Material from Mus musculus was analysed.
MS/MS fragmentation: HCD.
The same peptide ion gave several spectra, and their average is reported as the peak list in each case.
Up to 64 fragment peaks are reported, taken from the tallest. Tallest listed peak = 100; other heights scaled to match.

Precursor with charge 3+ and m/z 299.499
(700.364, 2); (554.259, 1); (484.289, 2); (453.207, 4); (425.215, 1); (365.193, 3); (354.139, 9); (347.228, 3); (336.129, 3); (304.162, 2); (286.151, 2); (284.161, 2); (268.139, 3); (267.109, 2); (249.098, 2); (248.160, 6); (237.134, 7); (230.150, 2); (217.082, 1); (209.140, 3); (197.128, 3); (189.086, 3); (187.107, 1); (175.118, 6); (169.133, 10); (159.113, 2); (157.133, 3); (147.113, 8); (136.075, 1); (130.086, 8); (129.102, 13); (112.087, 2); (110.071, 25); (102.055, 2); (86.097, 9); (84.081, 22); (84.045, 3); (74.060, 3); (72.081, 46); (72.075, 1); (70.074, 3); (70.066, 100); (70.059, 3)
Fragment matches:
- imm P, 70.066
- imm V, 72.081
- imm H, 110.071
- imm K-NH3, 84.081
- y1-H2O, 129.102
- a2, 169.133
- int(SEH), 354.139
- y1, 147.113
- y1-NH3, 130.086
- int(HV), 237.134
- y2, 248.160
- int(VSEH), 453.207
- y1++, 74.060
- b2, 197.128
- imm E-H2O, 84.045
- int(SEH-H2O), 336.129
- int(SE-CO), 189.086
- y3, 347.228
- int(HV-CO), 209.140
- int(EH), 267.109
- y6, 700.364
- int(VS-CO), 159.113
- y4, 484.289
- y2-H2O, 230.150
- int(EH-H2O), 249.098
- imm E, 102.055
- b3, 284.161
- int(VS), 187.107
- int(SE), 217.082
Possible identities:
- PVSEHVTK	0.99
Mods: none
Theoretical neutral mass: 895.4763 Da
Share of listed intensity explained: 88%
Cleavages seen: 6 of 7
Protein: Albumin (Alb, P07724)
Species: Mus musculus
Residues the ladder does not order: P1-V2